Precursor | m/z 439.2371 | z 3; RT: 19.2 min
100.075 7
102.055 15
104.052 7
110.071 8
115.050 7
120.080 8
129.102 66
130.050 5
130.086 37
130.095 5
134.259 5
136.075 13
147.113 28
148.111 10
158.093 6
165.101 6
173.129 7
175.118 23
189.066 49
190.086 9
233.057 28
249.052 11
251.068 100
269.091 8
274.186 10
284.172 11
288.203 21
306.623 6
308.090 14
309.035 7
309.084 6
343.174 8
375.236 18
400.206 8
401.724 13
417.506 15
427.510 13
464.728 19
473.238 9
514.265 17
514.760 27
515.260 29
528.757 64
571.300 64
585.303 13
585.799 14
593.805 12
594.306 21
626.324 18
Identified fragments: [(147.113, "y1 +K"), (401.724, "y6++"), (284.172, "b2 +[Formyl]-VR"), (514.265, "b4 +TE"), (400.206, "b6++ +ER"), (464.728, "b7++ +E"), (528.757, "b8++ +Q"), (585.303, "b9++ +I"), (129.102, "y1-H2O"), (130.086, "y1-NH3"), (100.075, "a1"), (102.055, "Imm-E")]
Peptide call: [Formyl]-VRTEEREQIK (fairly confident, 85%)
Molecular formula: C54H94N18O20 | Calculated monoisotopic mass: 1314.6892 Da | Precursor error: +0.2 ppm | Intensity explained: 32% | Residues the ladder does not order: V1-R2, T3-E4, E5-R6

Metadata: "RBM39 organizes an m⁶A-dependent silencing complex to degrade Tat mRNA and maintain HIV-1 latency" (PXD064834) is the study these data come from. Derived from Homo sapiens. Recorded for this sample: strain: J-Lat 10.6 (latently HIV-1-infected Jurkat); material: cell lysate; extract: RNA pull-down eluate. Protease for the digest: trypsin. Fragmentation by HCD; spectra measured on Orbitrap Fusion Lumos.